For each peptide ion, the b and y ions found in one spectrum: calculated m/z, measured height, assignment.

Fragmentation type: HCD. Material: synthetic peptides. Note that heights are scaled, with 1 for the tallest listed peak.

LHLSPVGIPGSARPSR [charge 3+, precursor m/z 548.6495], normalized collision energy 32
175.119;0.03 = y(1)
251.150;0.86 = b(2)
359.204;0.04 = y(3)
364.234;0.31 = b(3)
414.228;0.11 = y(8)++
451.266;0.07 = b(4)
470.770;0.01 = y(9)++
499.281;0.06 = y(10)++
548.319;0.04 = b(5)
548.815;0.05 = y(11)++
597.341;0.72 = y(12)++
640.857;0.93 = y(13)++
697.399;1.00 = y(14)++
704.409;0.02 = b(7)
827.448;0.14 = y(8)
997.554;0.02 = y(10)

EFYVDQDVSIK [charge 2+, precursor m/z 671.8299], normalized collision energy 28
147.113;0.10 = y(1)
260.197;0.04 = y(2)
277.118;0.39 = b(2)
347.229;0.24 = y(3)
440.182;0.16 = b(3)
446.297;0.10 = y(4)
452.243;0.03 = y(8)++
533.774;0.09 = y(9)++
539.250;0.02 = b(4)
561.324;0.10 = y(5)
607.309;0.01 = y(10)++
689.383;0.18 = y(6)
804.410;1.00 = y(7)
903.478;0.49 = y(8)
1066.542;0.36 = y(9)

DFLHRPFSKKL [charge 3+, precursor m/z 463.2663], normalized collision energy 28
132.102;0.50 = y(1)
260.197;0.23 = y(2)
263.103;0.35 = b(2)
335.177;0.08 = b(5)++
360.226;0.08 = y(6)++
438.277;0.15 = y(7)++
506.806;1.00 = y(8)++
563.348;0.92 = y(9)++
564.801;0.12 = b(9)++
628.849;0.15 = b(10)++
669.347;0.08 = b(5)
719.445;0.08 = y(6)

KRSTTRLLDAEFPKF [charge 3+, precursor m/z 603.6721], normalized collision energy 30
166.086;0.07 = y(1)
294.181;0.03 = y(2)
365.720;0.02 = b(6)++
391.234;0.11 = y(3)
536.317;0.10 = b(9)++
538.302;0.02 = y(4)
571.836;0.04 = b(10)++
636.357;0.49 = b(11)++
709.891;1.00 = b(12)++
738.382;0.02 = y(6)
758.418;0.03 = b(13)++
822.465;0.06 = b(14)++

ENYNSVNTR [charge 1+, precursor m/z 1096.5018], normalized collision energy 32
175.119;0.80 = y(1)
244.093;0.33 = b(2)
276.167;0.38 = y(2)
390.210;0.16 = y(3)
407.156;0.18 = b(3)
489.278;0.19 = y(4)
521.199;0.14 = b(4)
576.310;0.23 = y(5)
608.231;0.37 = b(5)
707.299;0.18 = b(6)
853.416;0.18 = y(7)
967.459;1.00 = y(8)

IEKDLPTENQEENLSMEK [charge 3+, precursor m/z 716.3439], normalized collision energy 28
147.113;0.25 = y(1)
243.134;0.28 = b(2)
276.155;0.22 = y(2)
399.224;0.03 = b(7)++
407.196;0.31 = y(3)
463.745;0.03 = b(8)++
486.256;0.34 = b(4)
494.228;0.72 = y(4)
520.767;0.19 = b(9)++
554.253;0.03 = y(9)++
584.796;0.19 = b(10)++
599.340;0.97 = b(5)
607.312;0.22 = y(5)
611.274;0.16 = y(10)++
696.393;0.09 = b(6)
721.355;0.50 = y(6)
770.860;0.12 = b(13)++
774.846;0.69 = y(13)++
797.440;0.12 = b(7)
827.402;0.03 = b(14)++
850.398;0.88 = y(7)
926.483;0.38 = b(8)
952.949;0.19 = y(16)++
979.440;1.00 = y(8)
1017.470;0.16 = y(17)++
1040.526;0.16 = b(9)
1107.499;0.25 = y(9)
1221.542;0.19 = y(10)

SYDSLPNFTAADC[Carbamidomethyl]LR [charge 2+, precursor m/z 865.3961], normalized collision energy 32
175.119;0.03 = y(1)
251.103;0.16 = b(2)
288.203;0.02 = y(2)
366.130;0.12 = b(3)
448.234;0.14 = y(3)
453.162;0.10 = b(4)
563.261;0.04 = y(4)
566.246;0.01 = b(5)
582.777;0.06 = y(10)++
634.298;0.05 = y(5)
639.319;0.01 = y(11)++
705.335;0.09 = y(6)
806.383;0.12 = y(7)
953.451;0.08 = y(8)
1067.494;0.06 = y(9)
1164.547;1.00 = y(10)
1277.631;0.03 = y(11)
1364.663;0.02 = y(12)
1479.690;0.02 = y(13)

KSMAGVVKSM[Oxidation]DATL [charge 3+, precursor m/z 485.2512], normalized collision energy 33
132.102;1.00 = y(1)
216.134;0.08 = b(2)
233.150;0.56 = y(2)
287.655;0.02 = b(6)++
347.175;0.06 = b(3)
418.212;0.15 = b(4)
419.214;0.02 = y(4)
444.752;0.04 = b(9)++
475.233;0.22 = b(5)
518.270;0.15 = b(10)++
518.771;0.08 = y(10)++
574.302;0.41 = b(6)
575.783;0.61 = b(11)++
611.302;0.08 = b(12)++
661.826;0.03 = b(13)++
673.370;0.25 = b(7)
781.376;0.02 = y(7)
801.465;0.05 = b(8)

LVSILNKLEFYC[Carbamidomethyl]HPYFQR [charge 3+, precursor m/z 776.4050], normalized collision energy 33
175.119;0.12 = y(1)
213.160;0.30 = b(2)
300.192;0.22 = b(3)
303.178;0.04 = y(2)
355.685;0.06 = y(5)++
413.276;0.04 = b(4)
424.214;0.06 = y(6)++
450.246;0.08 = y(3)
504.229;0.03 = y(7)++
526.360;0.01 = b(5)
585.761;0.03 = y(8)++
613.309;0.09 = y(4)
659.295;0.07 = y(9)++
710.362;1.00 = y(5)
723.817;0.08 = y(10)++
780.359;0.12 = y(11)++
809.427;0.01 = b(13)++
844.406;0.13 = y(12)++
847.421;0.23 = y(6)
881.582;0.01 = b(8)
901.428;0.16 = y(13)++
957.970;0.17 = y(14)++
1007.452;0.20 = y(7)
1010.624;0.03 = b(9)
1014.512;0.03 = y(15)++
1058.028;0.22 = y(16)++
1107.562;0.02 = y(17)++
1157.693;0.02 = b(10)
1170.515;0.15 = y(8)
1317.583;0.16 = y(9)
1446.626;0.17 = y(10)
1559.710;0.12 = y(11)
1687.805;0.02 = y(12)
1801.848;0.02 = y(13)

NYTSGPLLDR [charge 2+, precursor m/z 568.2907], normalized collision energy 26
175.119;0.05 = y(1)
278.114;0.42 = b(2)
290.146;0.05 = y(2)
307.187;0.03 = y(5)++
335.698;0.01 = y(6)++
379.161;0.11 = b(3)
403.230;0.03 = y(3)
429.738;0.03 = y(8)++
511.269;0.03 = y(9)++
613.367;0.18 = y(5)
670.388;0.27 = y(6)
757.420;0.57 = y(7)
858.468;1.00 = y(8)
1021.531;0.01 = y(9)

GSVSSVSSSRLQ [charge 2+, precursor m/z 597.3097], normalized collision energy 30
145.061;0.03 = b(2)
147.076;0.15 = y(1)
244.129;0.08 = b(3)
260.160;0.05 = y(2)
331.161;0.13 = b(4)
388.717;0.02 = y(7)++
416.262;0.04 = y(3)
418.193;0.05 = b(5)
475.749;0.02 = y(9)++
503.294;0.11 = y(4)
517.262;0.02 = b(6)
525.283;0.01 = y(10)++
590.326;0.27 = y(5)
677.358;1.00 = y(6)
776.426;0.40 = y(7)
863.458;0.43 = y(8)
934.459;0.05 = b(10)
950.490;0.49 = y(9)
1047.543;0.04 = b(11)
1049.559;0.01 = y(10)

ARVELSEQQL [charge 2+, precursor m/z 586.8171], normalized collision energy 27
132.102;0.11 = y(1)
228.146;0.05 = b(2)
260.160;0.30 = y(2)
327.214;0.04 = b(3)
328.690;0.04 = b(6)++
388.219;0.05 = y(3)
393.211;0.18 = b(7)++
456.257;0.24 = b(4)
457.241;0.30 = b(8)++
517.262;0.01 = y(4)
521.270;0.29 = b(9)++
569.341;0.72 = b(5)
604.294;0.03 = y(5)
656.373;0.55 = b(6)
717.378;0.02 = y(6)
785.415;1.00 = b(7)
913.474;0.94 = b(8)
1041.532;0.20 = b(9)